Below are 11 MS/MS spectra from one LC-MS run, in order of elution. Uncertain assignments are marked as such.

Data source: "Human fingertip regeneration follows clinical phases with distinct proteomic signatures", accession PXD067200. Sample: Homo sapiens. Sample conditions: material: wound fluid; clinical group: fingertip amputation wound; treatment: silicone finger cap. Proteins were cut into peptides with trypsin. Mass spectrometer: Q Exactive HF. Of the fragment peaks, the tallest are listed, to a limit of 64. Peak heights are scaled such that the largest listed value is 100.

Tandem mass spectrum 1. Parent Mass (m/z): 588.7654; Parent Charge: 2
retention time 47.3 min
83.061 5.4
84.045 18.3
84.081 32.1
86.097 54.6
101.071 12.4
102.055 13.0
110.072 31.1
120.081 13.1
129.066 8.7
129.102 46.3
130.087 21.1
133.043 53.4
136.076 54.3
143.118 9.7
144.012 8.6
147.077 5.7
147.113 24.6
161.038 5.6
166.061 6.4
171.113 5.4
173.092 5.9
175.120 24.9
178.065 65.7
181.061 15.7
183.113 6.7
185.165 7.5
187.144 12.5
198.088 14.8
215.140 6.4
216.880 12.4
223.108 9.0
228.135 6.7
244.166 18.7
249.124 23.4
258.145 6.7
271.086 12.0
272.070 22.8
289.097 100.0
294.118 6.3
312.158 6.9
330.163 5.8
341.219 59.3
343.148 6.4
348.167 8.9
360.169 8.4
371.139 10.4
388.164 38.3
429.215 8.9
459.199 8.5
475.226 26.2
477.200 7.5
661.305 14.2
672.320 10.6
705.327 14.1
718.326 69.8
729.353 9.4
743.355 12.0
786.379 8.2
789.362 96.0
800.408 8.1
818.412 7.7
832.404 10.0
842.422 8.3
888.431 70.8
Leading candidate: C(cam)QVAGWGS(fo)QR
Confidence: high, 85%
PTMs: carbamidomethylation on C1 and formylation on S8
Error: +1.7 ppm
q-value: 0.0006
Species: Homo sapiens
Neutral mass: 1175.516 Da
Residues the ladder does not order: C1-Q2, G7-Q9
Labelled peaks: 175.12 -> y_1 | 475.23 -> y_4 | 661.31 -> y_5 | 718.33 -> y_6 | 789.36 -> y_7 | 888.43 -> y_8 | 289.10 -> b_2 | 388.16 -> b_3 | 459.20 -> b_4 | 271.09 -> b_2-H2O | 272.07 -> b_2-NH3 | 371.14 -> b_3-NH3 | 133.04 -> a_1 | 360.17 -> a_3 | 129.07 -> AG internal | 143.12 -> VA-CO internal | 171.11 -> VA internal | 228.14 -> QV internal | 84.05 -> immonium Q-NH3 | 101.07 -> immonium Q

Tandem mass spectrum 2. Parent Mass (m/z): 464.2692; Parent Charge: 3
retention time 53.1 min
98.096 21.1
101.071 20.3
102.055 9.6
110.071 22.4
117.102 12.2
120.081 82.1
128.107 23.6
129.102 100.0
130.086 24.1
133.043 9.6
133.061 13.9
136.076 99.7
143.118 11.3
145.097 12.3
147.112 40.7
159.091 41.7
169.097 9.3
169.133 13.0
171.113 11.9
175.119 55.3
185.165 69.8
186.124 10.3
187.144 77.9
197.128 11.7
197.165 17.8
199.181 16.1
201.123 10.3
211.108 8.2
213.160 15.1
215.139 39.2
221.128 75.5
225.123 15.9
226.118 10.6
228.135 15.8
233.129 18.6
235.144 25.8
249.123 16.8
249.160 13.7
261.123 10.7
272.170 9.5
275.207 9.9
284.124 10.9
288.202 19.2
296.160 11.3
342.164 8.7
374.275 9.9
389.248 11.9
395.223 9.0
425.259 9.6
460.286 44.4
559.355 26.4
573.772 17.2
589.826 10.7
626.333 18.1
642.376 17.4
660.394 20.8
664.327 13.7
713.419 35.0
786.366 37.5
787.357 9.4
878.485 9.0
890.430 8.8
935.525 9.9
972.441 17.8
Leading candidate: LVDK(cam)FLEDVKK
Confidence: very low, 25%
Not ruled out: LVD(cam)KFLEDVKK - very low, 20%; LVDKFLED(cam)VKK - very low, 15%; LVDKFLE(cam)DVKK - very low, 15%
The site of the modification is ambiguous.
Neutral mass: 1389.786 Da
Labelled peaks, taking the likeliest candidate: 147.11 -> y_1 | 275.21 -> y_2 | 374.28 -> y_3 | 589.83 -> y_9++ | 213.16 -> b_2 | 129.10 -> y_1-H2O | 130.09 -> y_1-NH3 | 713.42 -> y_6-H2O | 185.17 -> a_2 | 102.06 -> immonium E | 120.08 -> immonium F

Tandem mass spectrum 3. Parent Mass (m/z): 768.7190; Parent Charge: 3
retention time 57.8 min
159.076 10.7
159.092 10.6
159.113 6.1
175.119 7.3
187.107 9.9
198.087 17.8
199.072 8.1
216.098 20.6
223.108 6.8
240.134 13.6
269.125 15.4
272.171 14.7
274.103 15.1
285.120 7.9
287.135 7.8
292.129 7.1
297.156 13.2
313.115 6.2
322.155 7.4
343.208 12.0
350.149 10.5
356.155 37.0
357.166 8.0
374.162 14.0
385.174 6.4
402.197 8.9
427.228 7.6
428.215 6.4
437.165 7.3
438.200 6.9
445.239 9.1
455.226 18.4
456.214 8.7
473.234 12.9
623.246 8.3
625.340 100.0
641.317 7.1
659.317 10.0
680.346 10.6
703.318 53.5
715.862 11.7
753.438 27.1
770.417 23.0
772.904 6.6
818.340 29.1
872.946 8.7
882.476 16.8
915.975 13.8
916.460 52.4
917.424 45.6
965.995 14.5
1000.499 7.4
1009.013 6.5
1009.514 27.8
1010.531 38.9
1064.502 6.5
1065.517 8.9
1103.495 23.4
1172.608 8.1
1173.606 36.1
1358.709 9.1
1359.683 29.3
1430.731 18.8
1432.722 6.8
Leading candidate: ASQSVSSNLAWYQQ(deam)KPGQAPR
Confidence: high, 95%
PTMs: deamidation on Q14
Error: +2.5 ppm
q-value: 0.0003
Neutral mass: 2303.135 Da
Residues the ladder does not order: A1-S2, S7-L9, P16-G17
Labelled peaks: 175.12 -> y_1 | 272.17 -> y_2 | 343.21 -> y_3 | 625.34 -> y_6 | 753.44 -> y_7 | 882.48 -> y_8 | 1010.53 -> y_9 | 1173.61 -> y_10 | 1359.68 -> y_11 | 680.35 -> y_11++ | 1430.73 -> y_12 | 715.86 -> y_12++ | 872.95 -> y_15++ | 916.46 -> y_16++ | 966.00 -> y_17++ | 1009.51 -> y_18++ | 159.08 -> b_2 | 287.14 -> b_3 | 374.16 -> b_4 | 473.23 -> b_5 | 917.42 -> b_17++ | 1065.52 -> b_20++ | 1000.50 -> y_18-H2O++ | 269.13 -> b_3-H2O | 356.16 -> b_4-H2O | 455.23 -> b_5-H2O | 456.21 -> b_5-NH3 | 445.24 -> a_5 | 159.11 -> SV-CO internal | 187.11 -> SV internal | 198.09 -> SQ-H2O internal | 216.10 -> SQ internal | 292.13 -> YQ internal | 297.16 -> QAP internal | 322.16 -> WY-CO internal | 350.15 -> WY internal | 402.20 -> SQSV internal | 159.09 -> immonium W

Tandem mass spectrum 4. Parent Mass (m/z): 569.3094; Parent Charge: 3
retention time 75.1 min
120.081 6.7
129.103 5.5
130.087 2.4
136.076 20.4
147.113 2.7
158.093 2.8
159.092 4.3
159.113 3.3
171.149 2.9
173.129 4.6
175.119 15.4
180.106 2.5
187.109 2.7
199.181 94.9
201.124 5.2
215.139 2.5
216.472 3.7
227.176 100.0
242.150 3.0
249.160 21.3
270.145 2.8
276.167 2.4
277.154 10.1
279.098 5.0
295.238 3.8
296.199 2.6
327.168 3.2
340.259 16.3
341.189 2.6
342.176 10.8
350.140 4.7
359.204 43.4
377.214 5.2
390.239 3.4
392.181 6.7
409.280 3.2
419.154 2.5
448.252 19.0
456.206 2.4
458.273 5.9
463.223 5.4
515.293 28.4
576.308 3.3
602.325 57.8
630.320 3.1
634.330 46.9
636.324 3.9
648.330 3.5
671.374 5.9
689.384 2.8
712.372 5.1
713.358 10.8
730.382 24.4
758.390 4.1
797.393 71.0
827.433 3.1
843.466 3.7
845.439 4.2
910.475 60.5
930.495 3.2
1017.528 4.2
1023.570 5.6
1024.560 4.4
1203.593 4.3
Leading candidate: LLIYSASN(deam)LQSGVPSR
Confidence: high, 95%
PTMs: deamidation on N8
Error: +1.0 ppm
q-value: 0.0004
Species: Homo sapiens
Neutral mass: 1704.906 Da
Residues the ladder does not order: S5-N8, P14-S15
Labelled peaks: 175.12 -> y_1 | 359.20 -> y_3 | 180.11 -> y_3++ | 458.27 -> y_4 | 515.29 -> y_5 | 602.33 -> y_6 | 730.38 -> y_7 | 843.47 -> y_8 | 1203.59 -> y_12 | 227.18 -> b_2 | 340.26 -> b_3 | 158.09 -> y_1-NH3 | 341.19 -> y_3-H2O | 342.18 -> y_3-NH3 | 712.37 -> y_7-H2O | 713.36 -> y_7-NH3 | 845.44 -> b_8-H2O | 199.18 -> a_2 | 242.15 -> LQ internal | 249.16 -> IY-CO internal | 277.15 -> IY internal | 390.24 -> LIY internal | 136.08 -> immonium Y

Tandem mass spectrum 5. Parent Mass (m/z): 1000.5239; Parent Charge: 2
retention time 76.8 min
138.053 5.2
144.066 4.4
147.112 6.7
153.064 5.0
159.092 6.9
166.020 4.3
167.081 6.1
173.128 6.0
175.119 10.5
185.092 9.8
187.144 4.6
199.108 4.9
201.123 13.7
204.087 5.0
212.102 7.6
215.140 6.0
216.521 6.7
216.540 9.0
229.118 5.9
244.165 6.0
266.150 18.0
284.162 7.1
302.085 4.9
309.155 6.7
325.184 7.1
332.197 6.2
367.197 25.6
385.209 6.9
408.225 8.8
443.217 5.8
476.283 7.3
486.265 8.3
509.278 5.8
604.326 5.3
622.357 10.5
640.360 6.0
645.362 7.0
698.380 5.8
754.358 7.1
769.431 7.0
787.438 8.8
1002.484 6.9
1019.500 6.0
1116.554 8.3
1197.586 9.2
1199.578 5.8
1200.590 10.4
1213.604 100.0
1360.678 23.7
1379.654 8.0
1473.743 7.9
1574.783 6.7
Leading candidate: AAPSVTLFPPSSEE(me)LQANK
Confidence: very low, 25%
Not ruled out: AAPSVTLFPPSSE(me)ELQANK - very low, 10%
The site of the modification is ambiguous.
Neutral mass: 1999.033 Da
Labelled peaks, taking the likeliest candidate: 147.11 -> y_1 | 332.20 -> y_3 | 1019.50 -> y_9 | 1116.55 -> y_10 | 1213.60 -> y_11 | 1360.68 -> y_12 | 1473.74 -> y_13 | 1574.78 -> y_14 | 640.36 -> b_7 | 787.44 -> b_8 | 443.22 -> y_4-NH3 | 698.38 -> y_6-H2O | 1002.48 -> y_9-NH3 | 309.16 -> b_4-H2O | 408.23 -> b_5-H2O | 509.28 -> b_6-H2O | 622.36 -> b_7-H2O | 769.43 -> b_8-H2O | 167.08 -> PS-H2O internal | 173.13 -> VT-CO internal | 185.09 -> PS internal | 187.14 -> TL-CO internal | 201.12 -> VT internal | 215.14 -> TL internal | 266.15 -> PSV-H2O internal | 284.16 -> PSV internal | 367.20 -> E(me)LQ-H2O internal | 385.21 -> E(me)LQ internal | 645.36 -> PSVTLF internal

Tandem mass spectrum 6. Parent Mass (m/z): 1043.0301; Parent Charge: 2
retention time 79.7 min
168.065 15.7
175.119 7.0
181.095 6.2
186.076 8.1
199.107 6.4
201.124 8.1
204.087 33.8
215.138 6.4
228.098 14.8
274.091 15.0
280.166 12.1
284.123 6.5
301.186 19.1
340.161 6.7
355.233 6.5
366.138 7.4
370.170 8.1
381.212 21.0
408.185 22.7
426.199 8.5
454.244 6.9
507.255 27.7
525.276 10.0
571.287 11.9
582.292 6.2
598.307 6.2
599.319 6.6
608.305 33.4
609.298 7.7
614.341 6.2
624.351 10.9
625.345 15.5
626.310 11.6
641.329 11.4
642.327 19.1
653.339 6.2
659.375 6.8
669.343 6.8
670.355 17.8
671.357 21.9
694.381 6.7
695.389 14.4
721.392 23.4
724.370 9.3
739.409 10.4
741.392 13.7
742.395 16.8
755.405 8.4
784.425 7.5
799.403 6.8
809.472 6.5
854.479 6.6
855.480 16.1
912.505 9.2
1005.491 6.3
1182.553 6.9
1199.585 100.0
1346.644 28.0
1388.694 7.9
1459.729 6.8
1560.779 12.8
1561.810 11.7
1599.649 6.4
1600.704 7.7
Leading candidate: (ac)-ANPTVTLFPPSSEELQANK
Confidence: very low, 35%
Neutral mass: 2084.046 Da
Labelled peaks: 1005.49 -> y_9 | 1199.59 -> y_11 | 1346.64 -> y_12 | 1459.73 -> y_13 | 1560.78 -> y_14 | 228.10 -> b_2 | 426.20 -> b_4 | 525.28 -> b_5 | 626.31 -> b_6 | 739.41 -> b_7 | 1182.55 -> y_11-NH3 | 408.19 -> b_4-H2O | 507.26 -> b_5-H2O | 608.31 -> b_6-H2O | 609.30 -> b_6-NH3 | 721.39 -> b_7-H2O | 659.38 -> PTVTLF internal

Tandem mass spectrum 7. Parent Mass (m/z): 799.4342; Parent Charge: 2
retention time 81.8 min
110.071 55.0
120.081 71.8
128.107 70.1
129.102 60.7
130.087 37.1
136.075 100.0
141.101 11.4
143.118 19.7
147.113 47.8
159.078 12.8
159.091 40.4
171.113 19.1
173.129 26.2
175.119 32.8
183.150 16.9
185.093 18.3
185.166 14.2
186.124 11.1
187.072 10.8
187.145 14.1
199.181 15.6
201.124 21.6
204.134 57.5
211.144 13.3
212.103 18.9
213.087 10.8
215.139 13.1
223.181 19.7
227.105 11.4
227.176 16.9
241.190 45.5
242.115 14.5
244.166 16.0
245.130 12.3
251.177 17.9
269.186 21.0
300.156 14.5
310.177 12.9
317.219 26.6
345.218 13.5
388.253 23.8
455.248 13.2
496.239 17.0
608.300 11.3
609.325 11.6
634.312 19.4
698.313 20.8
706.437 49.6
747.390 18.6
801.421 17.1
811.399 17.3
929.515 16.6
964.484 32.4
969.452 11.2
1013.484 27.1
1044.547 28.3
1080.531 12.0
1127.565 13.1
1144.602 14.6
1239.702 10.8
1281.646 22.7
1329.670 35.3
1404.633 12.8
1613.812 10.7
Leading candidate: (ac)-LLGEVDHYQLALGK
Confidence: moderate, 80%
Neutral mass: 1596.854 Da
Labelled peaks: 147.11 -> y_1 | 204.13 -> y_2 | 317.22 -> y_3 | 388.25 -> y_4 | 929.52 -> y_8 | 1044.55 -> y_9 | 1329.67 -> y_12 | 269.19 -> b_2 | 455.25 -> b_4 | 969.45 -> b_8 | 1281.65 -> b_11 | 129.10 -> y_1-H2O | 130.09 -> y_1-NH3 | 186.12 -> y_2-H2O | 251.18 -> b_2-H2O | 128.11 -> a_1 | 241.19 -> a_2 | 143.12 -> LG-CO internal | 171.11 -> LG internal | 187.07 -> GE internal | 300.16 -> LGE internal | 110.07 -> immonium H | 136.08 -> immonium Y

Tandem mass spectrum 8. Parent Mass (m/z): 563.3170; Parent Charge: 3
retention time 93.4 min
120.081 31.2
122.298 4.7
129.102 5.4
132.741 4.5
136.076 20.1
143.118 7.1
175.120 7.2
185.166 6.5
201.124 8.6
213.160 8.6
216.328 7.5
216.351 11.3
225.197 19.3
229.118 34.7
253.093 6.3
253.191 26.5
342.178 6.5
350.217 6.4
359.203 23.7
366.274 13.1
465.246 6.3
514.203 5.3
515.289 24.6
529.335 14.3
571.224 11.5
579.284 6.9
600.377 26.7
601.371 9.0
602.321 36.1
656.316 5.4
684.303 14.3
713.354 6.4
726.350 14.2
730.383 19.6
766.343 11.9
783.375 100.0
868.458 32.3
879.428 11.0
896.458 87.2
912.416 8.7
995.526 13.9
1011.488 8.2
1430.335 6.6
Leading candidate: (+26)-LLIYAASSLQSGVPSR
Confidence: high, 90%
PTMs: an acetaldehyde adduct on the N-terminus
Error: -0.8 ppm
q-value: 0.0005
Neutral mass: 1686.929 Da
Residues the ladder does not order: L1-L2, A6-L9, G12-V13, P14-S15
Labelled peaks: 175.12 -> y_1 | 359.20 -> y_3 | 515.29 -> y_5 | 602.32 -> y_6 | 730.38 -> y_7 | 253.19 -> b_2 | 366.27 -> b_3 | 529.34 -> b_4 | 600.38 -> b_5 | 342.18 -> y_3-NH3 | 713.35 -> y_7-NH3 | 225.20 -> a_2 | 136.08 -> immonium Y

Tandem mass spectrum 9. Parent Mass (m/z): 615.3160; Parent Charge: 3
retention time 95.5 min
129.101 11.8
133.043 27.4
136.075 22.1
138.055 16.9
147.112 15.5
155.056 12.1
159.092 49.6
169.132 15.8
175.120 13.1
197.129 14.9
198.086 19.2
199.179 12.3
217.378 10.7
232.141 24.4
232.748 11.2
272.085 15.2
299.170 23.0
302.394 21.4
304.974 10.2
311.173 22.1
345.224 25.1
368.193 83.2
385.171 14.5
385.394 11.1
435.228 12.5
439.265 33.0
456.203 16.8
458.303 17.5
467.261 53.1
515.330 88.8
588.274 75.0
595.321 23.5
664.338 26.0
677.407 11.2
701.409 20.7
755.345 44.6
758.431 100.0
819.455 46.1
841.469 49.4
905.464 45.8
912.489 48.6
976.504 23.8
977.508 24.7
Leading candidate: (+26)-LGNGVQC(cam)LAM(ox)GWGLLGR
Confidence: high, 90%
PTMs: an acetaldehyde adduct on the N-terminus, carbamidomethylation on C7 and oxidation on M10
Error: +1.6 ppm
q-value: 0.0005
Species: Homo sapiens
Neutral mass: 1842.926 Da
Residues the ladder does not order: L1-G2, G13-L14
Labelled peaks: 175.12 -> y_1 | 232.14 -> y_2 | 345.22 -> y_3 | 515.33 -> y_5 | 701.41 -> y_6 | 758.43 -> y_7 | 905.46 -> y_8 | 976.50 -> y_9 | 197.13 -> b_2 | 311.17 -> b_3 | 368.19 -> b_4 | 467.26 -> b_5 | 595.32 -> b_6 | 755.35 -> b_7 | 841.47 -> y_8-CH4SO | 169.13 -> a_2 | 439.27 -> a_5 | 133.04 -> immonium C(cam) | 159.09 -> immonium W | 977.51 -> y_9 M+1

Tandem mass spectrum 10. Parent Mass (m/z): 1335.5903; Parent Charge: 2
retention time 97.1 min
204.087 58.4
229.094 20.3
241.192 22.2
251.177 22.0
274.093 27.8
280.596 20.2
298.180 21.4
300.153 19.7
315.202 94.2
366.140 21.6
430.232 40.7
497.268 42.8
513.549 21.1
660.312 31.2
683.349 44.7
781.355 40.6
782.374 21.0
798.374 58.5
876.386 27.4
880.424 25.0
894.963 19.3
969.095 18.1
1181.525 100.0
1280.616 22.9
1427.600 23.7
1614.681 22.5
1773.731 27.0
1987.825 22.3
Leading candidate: (ac)-LLNNWDVC(cam)ADM(ox)VGTFTDTEDPAK
Confidence: low, 40%
Neutral mass: 2669.166 Da
Labelled peaks: 315.20 -> y_3 | 430.23 -> y_4 | 660.31 -> y_6 | 876.39 -> y_8 | 1181.53 -> y_11 | 1280.62 -> y_12 | 1773.73 -> y_16 | 1987.83 -> y_18 | 497.27 -> b_4 | 683.35 -> b_5 | 798.37 -> b_6 | 298.18 -> y_3-NH3 | 251.18 -> b_2-H2O | 781.36 -> b_6-NH3 | 880.42 -> b_7-NH3 | 241.19 -> a_2 | 229.09 -> NN internal

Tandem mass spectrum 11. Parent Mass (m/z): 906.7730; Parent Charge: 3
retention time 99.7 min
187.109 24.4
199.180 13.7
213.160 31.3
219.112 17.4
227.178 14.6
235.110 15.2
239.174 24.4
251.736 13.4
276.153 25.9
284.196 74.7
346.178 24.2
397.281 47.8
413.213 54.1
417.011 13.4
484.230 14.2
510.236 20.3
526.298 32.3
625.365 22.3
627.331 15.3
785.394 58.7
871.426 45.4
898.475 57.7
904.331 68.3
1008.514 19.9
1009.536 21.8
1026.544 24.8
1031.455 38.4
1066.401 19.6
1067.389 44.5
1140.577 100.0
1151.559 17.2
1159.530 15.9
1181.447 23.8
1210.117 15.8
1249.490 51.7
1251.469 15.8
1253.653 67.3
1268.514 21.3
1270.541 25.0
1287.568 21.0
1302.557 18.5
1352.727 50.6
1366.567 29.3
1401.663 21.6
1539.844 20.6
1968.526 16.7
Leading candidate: (fo)-RM(ox)PC(cam)AEDYLSVVLNQLC(cam)VLHEK
Confidence: moderate, 70%
Neutral mass: 2717.297 Da
Labelled peaks: 276.15 -> y_2 | 413.21 -> y_3 | 526.30 -> y_4 | 625.37 -> y_5 | 785.39 -> y_6 | 898.48 -> y_7 | 1026.54 -> y_8 | 1140.58 -> y_9 | 1253.65 -> y_10 | 627.33 -> y_10++ | 1352.73 -> y_11 | 904.33 -> b_7 | 1067.39 -> b_8 | 1366.57 -> b_11 | 1008.51 -> y_8-H2O | 1249.49 -> b_10-H2O | 187.11 -> SV internal | 213.16 -> VL internal